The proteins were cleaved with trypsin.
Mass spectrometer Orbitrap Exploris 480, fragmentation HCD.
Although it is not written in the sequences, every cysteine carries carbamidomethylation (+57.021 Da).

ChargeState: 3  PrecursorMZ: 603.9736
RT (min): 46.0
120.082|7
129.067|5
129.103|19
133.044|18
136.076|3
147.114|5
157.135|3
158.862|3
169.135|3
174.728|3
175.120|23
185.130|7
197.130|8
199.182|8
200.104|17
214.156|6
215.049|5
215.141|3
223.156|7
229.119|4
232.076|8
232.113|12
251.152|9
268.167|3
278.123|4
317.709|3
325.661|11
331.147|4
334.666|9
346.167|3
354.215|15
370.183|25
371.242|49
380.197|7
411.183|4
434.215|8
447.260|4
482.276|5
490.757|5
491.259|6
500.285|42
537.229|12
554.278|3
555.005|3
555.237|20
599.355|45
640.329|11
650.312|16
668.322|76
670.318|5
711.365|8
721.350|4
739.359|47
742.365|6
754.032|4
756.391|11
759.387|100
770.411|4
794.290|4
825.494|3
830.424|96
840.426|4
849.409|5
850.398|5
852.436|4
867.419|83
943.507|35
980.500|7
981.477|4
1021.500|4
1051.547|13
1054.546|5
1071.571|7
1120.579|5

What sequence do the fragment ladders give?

For precursor m/z 603.9736 and charge 3+: neutral mass 1808.899 Da.

y ions in order from the C-terminus, measured from water plus a proton (19.018):
y1 175.120: +156.102 = R
y3 371.242: +196.122 = a gap consistent with P + V
y4 500.285: +129.043 = E
y5 599.355: +99.070 = V
y6 759.387: +160.032 = C(+57.02)
y7 830.424: +71.037 = A
y8 943.507: +113.083 = L/I
y9 1071.571: +128.064 = Q
Interval from the last y ion to the full peptide (MH+): 738.34 = unidentified residues

We read the b series from the N-terminus, starting from a proton (1.007):
b2 251.152: +250.145 = a gap consistent with H + L/I
b3 411.183: +160.031 = C(+57.02)
b5 555.237: +144.054 = a gap consistent with G + S
b6 668.322: +113.085 = L/I
b7 739.359: +71.037 = A
b8 867.419: +128.060 = Q
b9 980.500: +113.081 = L/I
b10 1051.547: +71.047 = A

These steps get as far as [250.145 Da]C[144.054 Da]LAQLACVE[196.122 Da]R, leaving the gaps open. Read L as L or I.

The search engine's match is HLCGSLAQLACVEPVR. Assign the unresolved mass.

Gap 250.145 -> HL (250.143)
Gap 144.054 -> GS (144.053)
Gap 196.122 -> PV (196.121)
Whole peptide: calculated 1808.903 Da, measured 1808.899.

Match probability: 99%
Interpreted peaks: 175.120 = y1 +R | 371.242 = y3 +PV | 500.285 = y4 +E | 599.355 = y5 +V | 759.387 = y6 +C | 380.197 = y6++ | 830.424 = y7 +A | 943.507 = y8 +L | 1071.571 = y9 +Q | 251.152 = b2 +HL | 411.183 = b3 +C | 555.237 = b5 +GS | 278.123 = b5++ | 668.322 = b6 +L | 334.666 = b6++ | 739.359 = b7 +A | 370.183 = b7++ | 867.419 = b8 +Q | 434.215 = b8++ | 980.500 = b9 +L | 490.757 = b9++ | 1051.547 = b10 +A | 354.215 = y3-NH3 | 482.276 = y4-H2O | 742.365 = y6-NH3 | 1054.546 = y9-NH3 | 537.229 = b5-H2O | 650.312 = b6-H2O | 325.661 = b6-H2O++ | 721.350 = b7-H2O | 849.409 = b8-H2O | 850.398 = b8-NH3 | 223.156 = a2 | 640.329 = a6 | 711.365 = a7 | 157.135 = internal-LA-CO | 169.135 = internal-PV-CO | 185.130 = internal-LA | 197.130 = internal-PV | 200.104 = internal-AQ | 229.119 = internal-VE | 232.076 = internal-AC | 331.147 = internal-LCG | 133.044 = C(cam) immonium | 491.259 = b9++ isotope